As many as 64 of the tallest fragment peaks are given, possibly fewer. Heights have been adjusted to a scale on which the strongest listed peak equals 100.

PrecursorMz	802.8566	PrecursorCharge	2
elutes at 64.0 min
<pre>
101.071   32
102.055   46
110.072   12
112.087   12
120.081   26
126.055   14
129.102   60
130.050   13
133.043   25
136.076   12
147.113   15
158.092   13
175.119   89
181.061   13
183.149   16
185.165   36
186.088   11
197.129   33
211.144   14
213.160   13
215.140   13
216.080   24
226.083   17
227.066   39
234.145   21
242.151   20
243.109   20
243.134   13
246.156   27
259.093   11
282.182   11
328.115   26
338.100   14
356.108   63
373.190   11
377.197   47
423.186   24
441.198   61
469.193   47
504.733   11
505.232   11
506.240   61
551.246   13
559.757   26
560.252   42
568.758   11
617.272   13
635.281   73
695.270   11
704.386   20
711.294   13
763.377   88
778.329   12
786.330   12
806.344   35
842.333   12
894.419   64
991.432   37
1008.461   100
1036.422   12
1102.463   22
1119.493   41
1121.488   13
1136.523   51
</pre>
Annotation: y8 1008.46 | y1 175.12 | y6 763.38 | y5 635.28 | y7 894.42 | b3 356.11 | y4 506.24 | a4 441.20 | y9 1136.52 | b4 469.19 | y3 377.20 | imm E 102.06 | y9-NH3++ 560.25 | y9-NH3 1119.49 | b2 227.07 | y8-NH3 991.43 | imm Q 101.07 | y2 246.16 | a3 328.12 | y9-H2O++ 559.76 | internal IQ 242.15 | internal QN 243.11 | b3-H2O 338.10 | y5-H2O 617.27 | b6 711.29 | internal EI-CO 215.14 | internal EI 243.13 | y1-NH3 158.09 | imm R-NH3 112.09 | b7 842.33 | y6-H2O++ 373.19 | y8++ isotope 505.23 | internal EE 259.09 | y9++ 568.76 | y8++ 504.73
Assignment: [-17.0265]-QDEIQNMKEEMAR, 0.99
Modifications: cyclisation to pyroglutamate on the N-terminus | Monoisotopic mass: 1603.6970 Da | Precursor error: +1.0 ppm | Explained intensity: 69% | From protein: Vimentin (VIM, P08670) | Protein positions: 366-378 | Species: Homo sapiens | Precursor neutral mass: 1603.699 Da

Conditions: Source species: Homo sapiens. Recorded for this sample: material: primary macrophages; treatment: influenza A virus infection (H3N2 Udorn); time: 6 h; extract: phosphopeptide enrichment (iron affinity); method: Q Exactive positive DDA top10 HCD, 110 min gradient. Which fragmentation method? HCD.